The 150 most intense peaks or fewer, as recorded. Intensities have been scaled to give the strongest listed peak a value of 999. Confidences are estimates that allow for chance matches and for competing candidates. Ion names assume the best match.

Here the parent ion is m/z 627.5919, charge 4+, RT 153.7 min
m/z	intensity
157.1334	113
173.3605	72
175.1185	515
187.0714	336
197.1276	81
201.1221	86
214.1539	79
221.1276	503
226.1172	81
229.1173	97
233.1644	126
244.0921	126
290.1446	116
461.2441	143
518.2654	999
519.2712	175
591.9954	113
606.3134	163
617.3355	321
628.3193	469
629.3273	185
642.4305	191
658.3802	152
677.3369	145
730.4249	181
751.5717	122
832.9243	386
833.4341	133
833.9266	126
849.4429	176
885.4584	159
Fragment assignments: 175.1185 [y1], 461.2441 [y4], 518.2654 [y5], 617.3355 [y6], 730.4249 [y7], 885.4584 [b9], 832.9243 [b16++], 187.0714 [int. DA], 201.1221 [int. LD-CO], 229.1173 [int. LD], 244.0921 [int. DAG], 519.2712 [y5 M+1]
Best hit: TALKDAGLDVSDIHEVILVGGQTR (90%)
Mods: none
Elemental formula: C108H183N31O37
Cleavages seen: 7 of 23
Source protein: Chaperone protein DnaK (dnaK, Q9HV43)
Organism: Pseudomonas aeruginosa

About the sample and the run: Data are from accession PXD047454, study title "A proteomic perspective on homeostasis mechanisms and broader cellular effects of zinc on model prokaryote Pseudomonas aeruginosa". Species sampled: Pseudomonas aeruginosa PAO1. Sample conditions: material: cells; medium: M9 minimal medium; time: 16 h (mid-log phase). Digestion enzyme: trypsin. The experiment used Q Exactive as its mass spectrometer.